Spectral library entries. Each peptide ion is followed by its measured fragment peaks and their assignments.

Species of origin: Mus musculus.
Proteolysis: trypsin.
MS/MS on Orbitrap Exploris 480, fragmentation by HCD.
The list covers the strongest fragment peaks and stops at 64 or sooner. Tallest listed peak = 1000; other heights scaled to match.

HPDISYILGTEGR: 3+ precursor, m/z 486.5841
158.688: 211;
166.061: 308;
173.092: 462;
173.129: 954;
175.119: 245 (y1);
201.125: 358;
215.139: 289;
223.157: 598;
228.136: 193;
234.124: 405;
235.122: 261 (b2);
244.166: 179;
248.162: 234;
251.150: 940;
260.200: 266;
314.171: 352;
410.132: 199;
449.260: 421;
449.593: 429;
458.272: 347;
462.239: 201 (y4);
488.309: 199;
493.266: 242;
519.252: 1000 (y5);
532.310: 562;
542.292: 247;
549.803: 413;
564.315: 555;
597.294: 198;
630.330: 190;
632.336: 812 (y6);
669.365: 575;
677.395: 329;
685.344: 239;
686.413: 255;
695.315: 254 (b6-H2O);
713.333: 447 (b6);
714.322: 220;
729.482: 216;
782.461: 322;
826.401: 244 (b7);
848.470: 308;
1135.327: 186
Match probability: 99%

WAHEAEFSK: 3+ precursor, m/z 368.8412
120.081: 817 (imm. F);
127.086: 172;
129.102: 668 (y1-H2O);
130.086: 279 (y1-NH3);
132.081: 324;
136.076: 197;
147.114: 341 (y1);
155.082: 100;
157.134: 188;
159.092: 425 (imm. W);
170.060: 1000;
175.119: 479;
175.136: 98;
175.585: 133;
187.144: 156;
209.104: 354;
234.145: 354 (y2);
239.114: 128;
244.167: 93;
267.110: 302;
288.203: 197;
327.078: 149;
350.151: 192;
352.280: 89;
378.156: 182;
381.219: 226 (y3);
414.003: 91;
424.201: 144 (y7 2+);
424.711: 179;
435.272: 153;
451.227: 155;
459.721: 122 (y8 2+);
478.717: 107;
489.767: 83;
490.266: 133;
512.302: 88;
518.306: 152;
550.298: 169;
554.267: 146;
581.293: 92 (y5);
637.303: 109;
707.272: 102;
710.334: 185 (y6);
751.377: 135;
848.426: 148;
1008.241: 119
Match probability: 99%